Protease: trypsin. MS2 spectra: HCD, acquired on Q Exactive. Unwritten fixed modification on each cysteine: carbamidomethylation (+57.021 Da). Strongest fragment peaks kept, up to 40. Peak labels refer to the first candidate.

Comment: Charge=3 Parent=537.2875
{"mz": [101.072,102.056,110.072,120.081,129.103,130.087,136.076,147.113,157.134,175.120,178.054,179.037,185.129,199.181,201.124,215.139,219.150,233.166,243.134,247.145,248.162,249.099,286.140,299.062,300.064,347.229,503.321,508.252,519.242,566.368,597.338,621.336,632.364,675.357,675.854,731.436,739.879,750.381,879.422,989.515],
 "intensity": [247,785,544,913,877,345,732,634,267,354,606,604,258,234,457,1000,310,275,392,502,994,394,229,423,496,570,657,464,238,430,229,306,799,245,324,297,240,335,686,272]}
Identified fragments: y1 +K at 147.11; y2 +T at 248.16; y3 +V at 347.23; y5 +GV at 503.32; y6 +E at 632.36; y7 +V at 731.44; y9 +EE at 989.52; b2 +LE at 243.13; b4 +QH at 508.25; b5 +I at 621.34; b6 +E at 750.38; b7 +E at 879.42; y1-H2O at 129.10; y1-NH3 at 130.09; y12-H2O^2 at 675.36; y12-NH3^2 at 675.85; y13-H2O^2 at 739.88; a2 at 215.14; int. VT at 201.12; int. VEG at 286.14; imm(Q) at 101.07; imm(E) at 102.06; imm(H) at 110.07
Candidate peptides:
1. LEQHIEEVEGVVTK | secure, 99%
Molecular formula: C70H116N18O25
Error: +3.0 ppm
Backbone bonds with an ion: 10 of 13
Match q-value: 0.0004